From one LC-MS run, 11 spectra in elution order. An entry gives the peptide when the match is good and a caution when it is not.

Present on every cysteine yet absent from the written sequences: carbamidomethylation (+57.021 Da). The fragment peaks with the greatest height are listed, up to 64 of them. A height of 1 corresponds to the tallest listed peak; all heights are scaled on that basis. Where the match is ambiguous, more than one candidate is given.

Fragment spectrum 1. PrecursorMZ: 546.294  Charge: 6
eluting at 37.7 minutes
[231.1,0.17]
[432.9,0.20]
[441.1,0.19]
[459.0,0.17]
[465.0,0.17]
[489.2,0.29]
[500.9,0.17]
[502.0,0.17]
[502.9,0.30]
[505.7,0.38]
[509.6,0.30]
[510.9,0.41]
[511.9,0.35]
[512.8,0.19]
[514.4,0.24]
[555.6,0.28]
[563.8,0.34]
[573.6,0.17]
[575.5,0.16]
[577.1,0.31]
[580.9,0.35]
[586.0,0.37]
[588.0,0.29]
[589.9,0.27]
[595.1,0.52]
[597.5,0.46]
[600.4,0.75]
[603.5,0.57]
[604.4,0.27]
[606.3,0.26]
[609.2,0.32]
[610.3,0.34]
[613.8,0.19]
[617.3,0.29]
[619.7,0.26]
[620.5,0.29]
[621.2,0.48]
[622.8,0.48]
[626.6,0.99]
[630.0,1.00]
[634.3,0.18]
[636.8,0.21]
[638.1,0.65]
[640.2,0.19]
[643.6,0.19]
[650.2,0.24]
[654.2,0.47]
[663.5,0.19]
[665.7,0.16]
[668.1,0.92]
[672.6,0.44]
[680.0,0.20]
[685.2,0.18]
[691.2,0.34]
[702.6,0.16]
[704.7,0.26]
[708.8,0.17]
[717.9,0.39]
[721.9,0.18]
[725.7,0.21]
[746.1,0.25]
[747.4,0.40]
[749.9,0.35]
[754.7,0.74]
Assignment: DREIFYEREKQRKEVQERKHEQAIK
Probability correct: 90%
Matched peaks:
m/z 514.4: b4
m/z 555.6: b8++

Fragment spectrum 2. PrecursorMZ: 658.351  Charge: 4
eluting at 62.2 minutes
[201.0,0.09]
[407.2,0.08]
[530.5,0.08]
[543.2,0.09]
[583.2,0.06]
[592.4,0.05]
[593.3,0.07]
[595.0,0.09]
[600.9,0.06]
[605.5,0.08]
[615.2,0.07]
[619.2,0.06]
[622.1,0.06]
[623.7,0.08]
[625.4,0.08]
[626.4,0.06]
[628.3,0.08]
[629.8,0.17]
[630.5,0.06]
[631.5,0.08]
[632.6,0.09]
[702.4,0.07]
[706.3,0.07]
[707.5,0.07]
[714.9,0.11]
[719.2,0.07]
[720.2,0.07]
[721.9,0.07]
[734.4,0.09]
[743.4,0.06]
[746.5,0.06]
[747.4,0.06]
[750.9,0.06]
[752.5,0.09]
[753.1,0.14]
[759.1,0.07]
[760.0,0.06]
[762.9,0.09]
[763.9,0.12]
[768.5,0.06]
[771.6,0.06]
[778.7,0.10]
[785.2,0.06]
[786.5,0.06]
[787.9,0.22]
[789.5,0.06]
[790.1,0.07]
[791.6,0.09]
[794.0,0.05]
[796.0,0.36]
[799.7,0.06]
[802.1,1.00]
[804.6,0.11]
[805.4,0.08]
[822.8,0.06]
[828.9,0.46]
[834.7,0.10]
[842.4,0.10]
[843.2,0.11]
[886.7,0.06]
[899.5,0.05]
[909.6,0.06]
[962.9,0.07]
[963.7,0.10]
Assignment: DINERITSQGNLVRSLKSQGASKE
Probability correct: 90%
Matched peaks:
m/z 201.0: a2
m/z 619.2: y6
m/z 628.3: b5
m/z 706.3: y7
m/z 759.1: y14++
m/z 787.9: y15++
m/z 828.9: b23+++
m/z 842.4: b7 or b15++

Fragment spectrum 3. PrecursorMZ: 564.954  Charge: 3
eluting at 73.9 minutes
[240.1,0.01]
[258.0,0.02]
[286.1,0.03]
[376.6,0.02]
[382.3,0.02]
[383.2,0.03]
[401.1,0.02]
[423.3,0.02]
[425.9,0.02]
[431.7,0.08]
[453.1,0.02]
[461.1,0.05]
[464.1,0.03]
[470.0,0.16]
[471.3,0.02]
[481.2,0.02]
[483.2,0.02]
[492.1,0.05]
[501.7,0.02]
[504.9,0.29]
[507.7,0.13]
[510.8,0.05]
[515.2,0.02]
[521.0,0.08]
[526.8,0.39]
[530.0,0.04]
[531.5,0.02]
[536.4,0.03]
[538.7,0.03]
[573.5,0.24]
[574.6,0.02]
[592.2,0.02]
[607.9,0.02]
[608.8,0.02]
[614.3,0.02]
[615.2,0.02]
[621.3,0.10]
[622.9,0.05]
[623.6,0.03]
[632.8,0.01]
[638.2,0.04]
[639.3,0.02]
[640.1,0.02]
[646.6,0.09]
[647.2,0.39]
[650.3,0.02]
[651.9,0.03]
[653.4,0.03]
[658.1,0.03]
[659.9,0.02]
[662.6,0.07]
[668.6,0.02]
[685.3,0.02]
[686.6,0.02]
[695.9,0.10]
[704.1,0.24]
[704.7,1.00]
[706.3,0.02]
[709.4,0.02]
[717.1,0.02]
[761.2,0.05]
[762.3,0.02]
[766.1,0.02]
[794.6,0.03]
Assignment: DGIDFHSSINRLRY
Probability correct: 99%
Matched peaks:
m/z 286.1: b3
m/z 383.2: b4-H2O
m/z 431.7: y10+++
m/z 470.0: y11+++
m/z 504.9: y8++ or b13+++
m/z 507.7: y12+++
m/z 526.8: y13+++
m/z 573.5: y9++
m/z 647.2: y10++
m/z 704.7: y11++

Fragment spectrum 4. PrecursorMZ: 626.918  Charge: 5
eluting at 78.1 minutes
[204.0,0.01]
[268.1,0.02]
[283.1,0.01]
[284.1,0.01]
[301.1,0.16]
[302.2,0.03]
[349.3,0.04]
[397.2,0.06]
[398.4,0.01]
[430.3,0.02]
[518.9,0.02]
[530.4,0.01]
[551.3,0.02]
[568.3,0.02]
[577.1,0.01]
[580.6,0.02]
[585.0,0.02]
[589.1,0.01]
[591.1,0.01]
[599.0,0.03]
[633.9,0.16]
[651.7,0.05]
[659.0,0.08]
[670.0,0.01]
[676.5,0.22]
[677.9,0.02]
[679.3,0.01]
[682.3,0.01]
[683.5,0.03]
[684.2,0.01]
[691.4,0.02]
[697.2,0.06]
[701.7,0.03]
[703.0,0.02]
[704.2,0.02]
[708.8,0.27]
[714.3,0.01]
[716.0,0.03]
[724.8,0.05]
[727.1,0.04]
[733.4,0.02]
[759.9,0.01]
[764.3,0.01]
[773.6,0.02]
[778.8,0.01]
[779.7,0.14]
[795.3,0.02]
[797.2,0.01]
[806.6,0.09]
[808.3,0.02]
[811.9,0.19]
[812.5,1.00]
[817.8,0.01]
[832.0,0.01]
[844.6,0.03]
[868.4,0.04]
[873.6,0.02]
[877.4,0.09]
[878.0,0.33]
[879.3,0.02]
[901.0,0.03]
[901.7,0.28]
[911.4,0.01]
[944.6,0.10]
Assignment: DKQLAAVFHTHGGPENVKFEEVPVAEPGQ
Probability correct: 90%
Matched peaks:
m/z 301.1: y3
m/z 697.2: y7
m/z 812.5: b22+++
m/z 873.6: b8
m/z 901.7: b17++
m/z 944.6: b26+++

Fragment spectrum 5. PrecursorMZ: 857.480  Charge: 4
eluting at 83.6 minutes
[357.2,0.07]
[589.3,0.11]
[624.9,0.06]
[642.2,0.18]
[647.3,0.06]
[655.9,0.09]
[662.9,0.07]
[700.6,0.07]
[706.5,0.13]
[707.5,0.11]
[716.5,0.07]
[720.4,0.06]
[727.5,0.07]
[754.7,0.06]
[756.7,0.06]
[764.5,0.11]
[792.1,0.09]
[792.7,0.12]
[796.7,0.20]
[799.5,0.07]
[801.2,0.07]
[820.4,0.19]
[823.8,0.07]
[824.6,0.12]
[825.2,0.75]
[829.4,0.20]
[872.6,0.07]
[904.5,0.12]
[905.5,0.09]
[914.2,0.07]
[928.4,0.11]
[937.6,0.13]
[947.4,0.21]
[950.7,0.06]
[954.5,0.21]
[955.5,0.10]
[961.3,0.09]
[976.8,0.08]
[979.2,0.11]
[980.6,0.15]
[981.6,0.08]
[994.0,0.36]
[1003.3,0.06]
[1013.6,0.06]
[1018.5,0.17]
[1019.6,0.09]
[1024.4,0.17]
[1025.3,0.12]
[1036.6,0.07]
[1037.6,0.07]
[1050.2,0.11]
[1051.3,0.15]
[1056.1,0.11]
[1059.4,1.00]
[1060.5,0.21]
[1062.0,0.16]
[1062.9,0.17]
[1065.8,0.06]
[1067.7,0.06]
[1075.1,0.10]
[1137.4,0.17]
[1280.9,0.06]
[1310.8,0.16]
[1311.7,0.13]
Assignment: DQIVKRELATGVPIVYHLDKDGKYVSKELI
Probability correct: 90%
Matched peaks:
m/z 357.2: b3
m/z 589.3: y5
m/z 655.9: b12++
m/z 706.5: y18+++
m/z 904.5: y15++
m/z 954.5: y16++ or a8
m/z 1024.4: y27+++
m/z 1050.2: y18-H2O++
m/z 1059.4: y18++
m/z 1062.0: y28+++ or b28+++
m/z 1065.8: b19-H2O++
m/z 1075.1: b19++
m/z 1137.4: y20++
m/z 1310.8: b12
m/z 1311.7: b12 isotope

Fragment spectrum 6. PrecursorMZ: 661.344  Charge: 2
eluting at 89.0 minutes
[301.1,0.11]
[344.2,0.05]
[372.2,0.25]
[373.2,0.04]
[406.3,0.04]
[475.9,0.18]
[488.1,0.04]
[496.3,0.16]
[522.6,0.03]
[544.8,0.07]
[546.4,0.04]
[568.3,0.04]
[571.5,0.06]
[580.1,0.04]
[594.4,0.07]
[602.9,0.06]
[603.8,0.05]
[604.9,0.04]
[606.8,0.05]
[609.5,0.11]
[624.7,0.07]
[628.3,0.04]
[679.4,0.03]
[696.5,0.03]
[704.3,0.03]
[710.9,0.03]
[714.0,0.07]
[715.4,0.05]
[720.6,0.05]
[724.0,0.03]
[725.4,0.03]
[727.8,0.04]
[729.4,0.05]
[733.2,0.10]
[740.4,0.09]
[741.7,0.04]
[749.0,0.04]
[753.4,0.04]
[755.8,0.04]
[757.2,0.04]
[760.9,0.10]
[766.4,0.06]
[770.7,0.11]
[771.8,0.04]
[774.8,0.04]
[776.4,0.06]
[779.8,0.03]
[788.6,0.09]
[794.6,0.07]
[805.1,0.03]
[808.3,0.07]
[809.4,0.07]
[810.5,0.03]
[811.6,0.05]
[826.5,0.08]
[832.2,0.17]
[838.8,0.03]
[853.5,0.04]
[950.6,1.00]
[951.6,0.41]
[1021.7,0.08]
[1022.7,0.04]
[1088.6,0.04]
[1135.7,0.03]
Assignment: none found

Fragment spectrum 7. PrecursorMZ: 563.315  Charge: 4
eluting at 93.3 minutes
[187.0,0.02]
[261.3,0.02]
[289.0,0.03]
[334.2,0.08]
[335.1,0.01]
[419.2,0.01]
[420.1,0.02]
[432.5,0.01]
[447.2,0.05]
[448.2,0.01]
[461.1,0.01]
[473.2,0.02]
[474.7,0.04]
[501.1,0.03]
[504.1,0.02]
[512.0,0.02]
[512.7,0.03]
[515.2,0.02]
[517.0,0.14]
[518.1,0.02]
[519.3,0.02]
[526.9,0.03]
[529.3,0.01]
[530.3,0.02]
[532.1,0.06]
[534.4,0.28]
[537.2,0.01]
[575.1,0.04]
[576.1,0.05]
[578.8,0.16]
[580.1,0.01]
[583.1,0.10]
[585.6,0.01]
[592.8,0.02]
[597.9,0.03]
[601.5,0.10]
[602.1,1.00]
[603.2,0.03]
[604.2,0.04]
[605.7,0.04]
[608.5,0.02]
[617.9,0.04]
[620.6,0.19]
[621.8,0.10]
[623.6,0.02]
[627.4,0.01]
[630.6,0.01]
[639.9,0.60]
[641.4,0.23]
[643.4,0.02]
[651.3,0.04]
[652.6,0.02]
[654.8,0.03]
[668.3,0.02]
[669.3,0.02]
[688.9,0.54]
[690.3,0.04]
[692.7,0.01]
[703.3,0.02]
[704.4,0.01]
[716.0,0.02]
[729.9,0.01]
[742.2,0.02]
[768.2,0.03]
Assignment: DAFLGVVQGRYPPSRILSKF
Probability correct: 90%
Matched peaks:
m/z 334.2: b3
m/z 447.2: b4
m/z 448.2: b4 isotope
m/z 517.0: y13+++
m/z 583.1: y15+++
m/z 602.1: y16+++
m/z 639.9: y17+++
m/z 688.9: y18+++

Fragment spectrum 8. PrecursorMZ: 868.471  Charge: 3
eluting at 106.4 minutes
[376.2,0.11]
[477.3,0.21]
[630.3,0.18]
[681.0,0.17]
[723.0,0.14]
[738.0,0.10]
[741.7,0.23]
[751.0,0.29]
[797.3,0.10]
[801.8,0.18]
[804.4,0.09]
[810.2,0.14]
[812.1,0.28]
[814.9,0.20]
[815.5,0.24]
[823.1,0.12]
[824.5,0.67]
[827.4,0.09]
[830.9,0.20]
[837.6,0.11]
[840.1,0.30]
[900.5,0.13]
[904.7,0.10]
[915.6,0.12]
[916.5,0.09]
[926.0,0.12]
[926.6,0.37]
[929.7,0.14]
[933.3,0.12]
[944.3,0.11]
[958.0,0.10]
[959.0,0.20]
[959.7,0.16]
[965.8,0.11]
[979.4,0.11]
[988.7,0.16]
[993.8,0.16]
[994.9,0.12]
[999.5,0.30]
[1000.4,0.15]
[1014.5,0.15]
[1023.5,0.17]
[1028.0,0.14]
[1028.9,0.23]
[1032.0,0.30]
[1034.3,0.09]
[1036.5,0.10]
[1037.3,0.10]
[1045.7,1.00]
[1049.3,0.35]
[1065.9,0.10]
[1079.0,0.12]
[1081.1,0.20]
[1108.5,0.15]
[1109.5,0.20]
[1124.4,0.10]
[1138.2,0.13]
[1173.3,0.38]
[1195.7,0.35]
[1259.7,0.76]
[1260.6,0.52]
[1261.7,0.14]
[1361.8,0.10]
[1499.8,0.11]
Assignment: no confident match

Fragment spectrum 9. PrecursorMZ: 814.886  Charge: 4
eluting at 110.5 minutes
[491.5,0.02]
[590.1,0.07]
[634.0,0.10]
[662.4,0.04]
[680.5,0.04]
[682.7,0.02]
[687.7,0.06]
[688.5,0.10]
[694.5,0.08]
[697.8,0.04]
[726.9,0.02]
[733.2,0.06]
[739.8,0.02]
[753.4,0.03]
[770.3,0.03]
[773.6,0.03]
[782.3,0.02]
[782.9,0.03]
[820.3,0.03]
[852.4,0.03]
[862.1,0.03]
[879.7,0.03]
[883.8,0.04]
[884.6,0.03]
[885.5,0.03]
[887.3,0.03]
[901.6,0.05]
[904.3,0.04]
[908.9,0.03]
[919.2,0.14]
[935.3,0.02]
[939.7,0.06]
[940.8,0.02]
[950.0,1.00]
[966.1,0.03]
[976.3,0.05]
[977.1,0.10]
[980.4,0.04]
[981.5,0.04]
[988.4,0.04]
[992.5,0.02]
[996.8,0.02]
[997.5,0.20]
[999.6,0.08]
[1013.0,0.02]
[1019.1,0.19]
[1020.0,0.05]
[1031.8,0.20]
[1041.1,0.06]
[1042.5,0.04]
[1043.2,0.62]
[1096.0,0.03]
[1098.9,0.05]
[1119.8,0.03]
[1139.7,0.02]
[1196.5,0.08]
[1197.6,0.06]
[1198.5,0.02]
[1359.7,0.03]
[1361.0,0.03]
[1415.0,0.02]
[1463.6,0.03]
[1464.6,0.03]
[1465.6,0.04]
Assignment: DFYKPDLTSEYPYVDGHFSLECYVKAL
Probability correct: 90%
Matched peaks:
m/z 753.4: y6
m/z 980.4: b8
m/z 1019.1: b25+++
m/z 1196.5: b10
m/z 1197.6: b10 isotope
m/z 1359.7: b11
m/z 1463.6: b24++

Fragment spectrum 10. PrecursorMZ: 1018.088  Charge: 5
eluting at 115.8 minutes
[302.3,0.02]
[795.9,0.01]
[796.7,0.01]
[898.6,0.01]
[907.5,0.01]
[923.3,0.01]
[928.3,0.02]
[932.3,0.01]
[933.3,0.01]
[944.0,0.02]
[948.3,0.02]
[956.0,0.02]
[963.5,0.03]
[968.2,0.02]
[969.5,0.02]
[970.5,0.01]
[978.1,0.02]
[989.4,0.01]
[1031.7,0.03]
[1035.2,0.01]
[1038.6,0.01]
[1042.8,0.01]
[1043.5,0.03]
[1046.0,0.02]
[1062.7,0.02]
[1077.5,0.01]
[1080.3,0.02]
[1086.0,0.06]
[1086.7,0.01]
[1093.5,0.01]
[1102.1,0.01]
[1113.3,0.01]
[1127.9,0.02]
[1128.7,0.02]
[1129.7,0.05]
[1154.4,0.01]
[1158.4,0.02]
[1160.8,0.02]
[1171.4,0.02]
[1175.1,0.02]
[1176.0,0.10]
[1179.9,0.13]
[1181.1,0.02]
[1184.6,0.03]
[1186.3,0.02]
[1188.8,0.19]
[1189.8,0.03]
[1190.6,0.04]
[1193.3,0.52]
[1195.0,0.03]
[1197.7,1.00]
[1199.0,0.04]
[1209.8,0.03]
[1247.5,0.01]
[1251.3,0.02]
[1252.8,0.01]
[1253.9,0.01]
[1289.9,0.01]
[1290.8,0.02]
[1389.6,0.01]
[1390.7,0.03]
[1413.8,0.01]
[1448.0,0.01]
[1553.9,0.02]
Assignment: unidentified

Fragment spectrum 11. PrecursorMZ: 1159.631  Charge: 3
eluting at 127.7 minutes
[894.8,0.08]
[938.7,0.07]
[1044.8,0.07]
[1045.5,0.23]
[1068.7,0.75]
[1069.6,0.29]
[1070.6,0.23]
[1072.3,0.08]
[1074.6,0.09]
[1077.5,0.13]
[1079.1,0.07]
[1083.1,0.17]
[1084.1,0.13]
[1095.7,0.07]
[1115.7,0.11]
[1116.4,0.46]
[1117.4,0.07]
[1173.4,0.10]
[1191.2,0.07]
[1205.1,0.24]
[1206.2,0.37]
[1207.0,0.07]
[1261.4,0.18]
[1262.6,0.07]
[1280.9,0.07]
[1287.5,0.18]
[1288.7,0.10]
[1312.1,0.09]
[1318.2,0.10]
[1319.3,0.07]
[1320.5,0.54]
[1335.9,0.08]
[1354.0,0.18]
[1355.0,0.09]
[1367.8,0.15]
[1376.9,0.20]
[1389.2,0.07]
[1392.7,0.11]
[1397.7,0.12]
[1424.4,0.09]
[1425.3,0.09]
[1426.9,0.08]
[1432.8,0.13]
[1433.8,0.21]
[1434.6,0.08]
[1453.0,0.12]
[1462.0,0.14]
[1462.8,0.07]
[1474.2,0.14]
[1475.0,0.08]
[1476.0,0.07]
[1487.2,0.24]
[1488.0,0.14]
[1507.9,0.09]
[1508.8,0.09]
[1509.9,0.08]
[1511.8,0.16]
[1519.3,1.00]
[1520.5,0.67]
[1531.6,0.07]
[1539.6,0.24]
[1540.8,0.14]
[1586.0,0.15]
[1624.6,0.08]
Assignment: DQGVGGVLISVAKGHLM(+15.99)TLCAGLDPNRFLPIVL
Probability correct: 90%
Matched peaks:
m/z 1068.7: y9
m/z 1069.6: y9 isotope
m/z 1116.4: b32+++
m/z 1191.2: y21++
m/z 1205.1: b24++
m/z 1335.9: y12-H2O
m/z 1354.0: y12
m/z 1355.0: y12 isotope
m/z 1432.8: y26++
m/z 1519.3: b29++
m/z 1539.6: y29++

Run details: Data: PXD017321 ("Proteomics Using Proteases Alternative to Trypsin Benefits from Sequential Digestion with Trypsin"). Sample: Schizosaccharomyces pombe OY26. Conditions of this sample: strain: oy26; material: whole cell lysate; extract: in-gel digest with AspN. Digest: Asp-N. Acquisition details: instrument LTQ Orbitrap Elite, fragmentation CID. Fragments were measured at unit resolution, so match them within 0.5 m/z.